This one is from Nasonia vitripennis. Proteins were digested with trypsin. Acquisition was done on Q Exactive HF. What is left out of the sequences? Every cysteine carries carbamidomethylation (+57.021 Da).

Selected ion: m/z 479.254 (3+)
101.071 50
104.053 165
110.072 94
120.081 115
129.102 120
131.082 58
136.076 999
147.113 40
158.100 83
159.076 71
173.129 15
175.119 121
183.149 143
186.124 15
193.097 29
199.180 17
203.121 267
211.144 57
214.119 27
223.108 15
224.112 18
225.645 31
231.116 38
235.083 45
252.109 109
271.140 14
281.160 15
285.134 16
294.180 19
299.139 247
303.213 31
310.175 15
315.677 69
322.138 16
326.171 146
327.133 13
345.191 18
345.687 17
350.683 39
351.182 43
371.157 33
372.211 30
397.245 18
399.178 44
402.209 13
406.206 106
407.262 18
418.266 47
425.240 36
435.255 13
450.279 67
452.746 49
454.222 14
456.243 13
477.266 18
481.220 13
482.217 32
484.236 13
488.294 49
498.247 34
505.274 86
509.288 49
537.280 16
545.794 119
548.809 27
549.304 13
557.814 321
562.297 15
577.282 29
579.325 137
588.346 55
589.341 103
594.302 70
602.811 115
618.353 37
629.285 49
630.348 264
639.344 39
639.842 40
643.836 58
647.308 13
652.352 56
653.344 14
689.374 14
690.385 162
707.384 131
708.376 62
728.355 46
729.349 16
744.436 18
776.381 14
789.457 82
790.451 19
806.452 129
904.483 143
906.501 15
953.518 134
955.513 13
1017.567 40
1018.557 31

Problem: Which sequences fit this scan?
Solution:
* TGYPLDVTTGQRK [0.99]

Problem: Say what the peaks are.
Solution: 101.071 [immonium Q] | 129.102 [y1-H2O] | 131.082 [a2] | 136.076 [immonium Y] | 147.113 [y1] | 159.076 [b2] | 303.213 [y2] | 322.138 [b3] | 326.171 [internal-PLD] | 372.211 [y10^3+] | 425.240 [internal-PLDV] | 452.746 [y8^2+] | 488.294 [y4] | 509.288 [y9^2+] | 548.809 [y10-H2O^2+] | 549.304 [y10-NH3^2+] | 557.814 [y10^2+] | 589.341 [y5] | 639.344 [y11^2+] | 639.842 [y11^2+ iso1] | 647.308 [b6] | 690.385 [y6] | 728.355 [b7-H2O] | 789.457 [y7] | 904.483 [y8] | 1017.567 [y9]